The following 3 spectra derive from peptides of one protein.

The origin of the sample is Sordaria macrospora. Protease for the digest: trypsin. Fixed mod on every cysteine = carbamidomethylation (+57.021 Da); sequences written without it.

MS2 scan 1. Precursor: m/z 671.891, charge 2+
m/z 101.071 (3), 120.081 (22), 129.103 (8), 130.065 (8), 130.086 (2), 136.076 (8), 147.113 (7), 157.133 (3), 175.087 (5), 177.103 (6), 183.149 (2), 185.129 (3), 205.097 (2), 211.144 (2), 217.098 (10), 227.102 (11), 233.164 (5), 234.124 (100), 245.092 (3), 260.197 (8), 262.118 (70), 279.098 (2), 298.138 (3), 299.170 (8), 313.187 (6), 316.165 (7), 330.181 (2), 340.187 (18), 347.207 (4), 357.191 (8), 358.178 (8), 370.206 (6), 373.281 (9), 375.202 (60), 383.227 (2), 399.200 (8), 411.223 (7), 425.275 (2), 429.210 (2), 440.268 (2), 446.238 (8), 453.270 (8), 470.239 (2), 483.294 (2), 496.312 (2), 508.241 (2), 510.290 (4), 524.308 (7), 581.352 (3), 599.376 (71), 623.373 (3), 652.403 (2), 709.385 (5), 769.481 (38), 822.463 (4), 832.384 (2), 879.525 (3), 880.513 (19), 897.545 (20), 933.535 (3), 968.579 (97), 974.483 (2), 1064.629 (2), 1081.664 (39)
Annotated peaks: {"101.071": "imm. Q", "120.081": "imm. F", "129.103": "y1-H2O", "130.086": "y1-NH3", "147.113": "y1", "157.133": "int(IA-CO)", "185.129": "int(IA)", "227.102": "int(PE)", "234.124": "a2", "245.092": "b2-NH3", "260.197": "y2", "262.118": "b2", "298.138": "int(APE)", "299.170": "int(AQV)", "313.187": "int(IAQ)", "340.187": "int(PEI)", "347.207": "a3", "357.191": "b3-H2O", "358.178": "b3-NH3", "370.206": "int(AQVA)", "373.281": "y3", "375.202": "b3", "411.223": "int(APEI)", "429.210": "b4-NH3", "440.268": "y8-H2O++", "446.238": "b4", "453.270": "int(PEIL)", "599.376": "y5", "652.403": "y6-H2O", "769.481": "y7", "879.525": "y8-H2O", "880.513": "y8-NH3", "897.545": "y8", "968.579": "y9", "1064.629": "y10-NH3", "1081.664": "y10"}
Likeliest peptide: NFIAQVAPEILK
Match probability: 0.99

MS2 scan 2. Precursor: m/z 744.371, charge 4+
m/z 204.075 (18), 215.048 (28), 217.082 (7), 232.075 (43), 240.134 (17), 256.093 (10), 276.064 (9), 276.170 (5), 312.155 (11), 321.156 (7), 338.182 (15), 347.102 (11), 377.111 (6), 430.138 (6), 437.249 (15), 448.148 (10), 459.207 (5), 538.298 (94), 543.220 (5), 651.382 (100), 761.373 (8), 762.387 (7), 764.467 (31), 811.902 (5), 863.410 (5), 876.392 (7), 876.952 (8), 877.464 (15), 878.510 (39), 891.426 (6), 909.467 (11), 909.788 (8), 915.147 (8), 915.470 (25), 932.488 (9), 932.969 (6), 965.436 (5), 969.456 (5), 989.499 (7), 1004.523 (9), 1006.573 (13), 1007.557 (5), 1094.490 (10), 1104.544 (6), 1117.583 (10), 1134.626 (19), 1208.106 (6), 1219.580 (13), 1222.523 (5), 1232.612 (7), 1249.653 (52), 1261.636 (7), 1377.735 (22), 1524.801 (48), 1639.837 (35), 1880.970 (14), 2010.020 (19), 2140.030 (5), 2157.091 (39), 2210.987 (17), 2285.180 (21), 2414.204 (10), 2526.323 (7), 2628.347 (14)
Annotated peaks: {"217.082": "int(DT)", "232.075": "b2", "276.064": "int(CD)", "276.170": "int(KF)", "321.156": "y2-NH3", "338.182": "y2", "347.102": "b3", "377.111": "int(CDT)", "430.138": "b4-H2O", "437.249": "y3", "448.148": "b4", "459.207": "int(DTIE)", "538.298": "y4", "543.220": "b5-H2O", "651.382": "y5", "762.387": "y18+++", "764.467": "y6", "811.902": "y13-NH3++", "863.410": "b14++", "876.952": "y14++", "878.510": "y7", "915.147": "y22+++", "932.488": "y15-NH3++", "965.436": "b8", "1006.573": "y8", "1094.490": "b9", "1117.583": "y9-NH3", "1134.626": "y9", "1222.523": "b10", "1232.612": "y10-NH3", "1249.653": "y10", "1377.735": "y11", "1524.801": "y12", "1639.837": "y13", "1880.970": "y15", "2010.020": "y16", "2140.030": "y17-NH3", "2157.091": "y17", "2210.987": "b18", "2285.180": "y18", "2414.204": "y19", "2628.347": "y21"}
Likeliest peptide: ACDTIEKFEQLDFKDQQNLLTVYR
Match probability: 0.99

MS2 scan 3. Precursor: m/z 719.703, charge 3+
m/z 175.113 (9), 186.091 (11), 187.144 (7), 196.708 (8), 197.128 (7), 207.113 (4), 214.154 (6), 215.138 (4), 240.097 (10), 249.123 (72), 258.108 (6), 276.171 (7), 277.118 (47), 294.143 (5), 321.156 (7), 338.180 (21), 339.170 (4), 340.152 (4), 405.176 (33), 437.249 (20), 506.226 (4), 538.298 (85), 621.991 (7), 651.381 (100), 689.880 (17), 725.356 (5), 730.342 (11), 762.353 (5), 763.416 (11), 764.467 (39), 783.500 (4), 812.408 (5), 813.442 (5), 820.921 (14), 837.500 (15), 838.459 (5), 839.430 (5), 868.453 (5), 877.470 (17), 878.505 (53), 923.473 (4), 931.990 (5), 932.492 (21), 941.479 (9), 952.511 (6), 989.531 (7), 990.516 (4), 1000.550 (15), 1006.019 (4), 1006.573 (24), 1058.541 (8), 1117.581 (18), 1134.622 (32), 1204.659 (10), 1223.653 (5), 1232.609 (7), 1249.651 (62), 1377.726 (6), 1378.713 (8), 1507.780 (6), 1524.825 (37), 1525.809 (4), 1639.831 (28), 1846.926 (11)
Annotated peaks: {"187.144": "int(LT-CO)", "197.128": "int(LT-H2O)", "215.138": "int(LT)", "240.097": "int(EQ-H2O)", "249.123": "a2", "258.108": "int(EQ)", "276.171": "int(FK)", "277.118": "b2", "321.156": "y2-NH3", "338.180": "y2", "405.176": "b3", "437.249": "y3", "506.226": "int(DFKD)", "538.298": "y4", "651.381": "y5", "762.353": "b6-H2O", "764.467": "y6", "868.453": "y14-NH3++", "878.505": "y7", "931.990": "y15-H2O++", "932.492": "y15-NH3++", "989.531": "y8-NH3", "1006.573": "y8", "1117.581": "y9-NH3", "1134.622": "y9", "1232.609": "y10-NH3", "1249.651": "y10", "1377.726": "y11", "1507.780": "y12-NH3", "1524.825": "y12", "1639.831": "y13"}
Likeliest peptide: FEQLDFKDQQNLLTVYR
Match probability: 0.99

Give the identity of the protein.
Importin N-terminal domain-containing protein (SMACR_05388, A0A8S8ZIZ8).

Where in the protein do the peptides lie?
NFIAQVAPEILK (296-307), ACDTIEKFEQLDFKDQQNLLTVYR (489-512), FEQLDFKDQQNLLTVYR (496-512).

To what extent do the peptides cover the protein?
A total of 36 of 1047 residues (3%).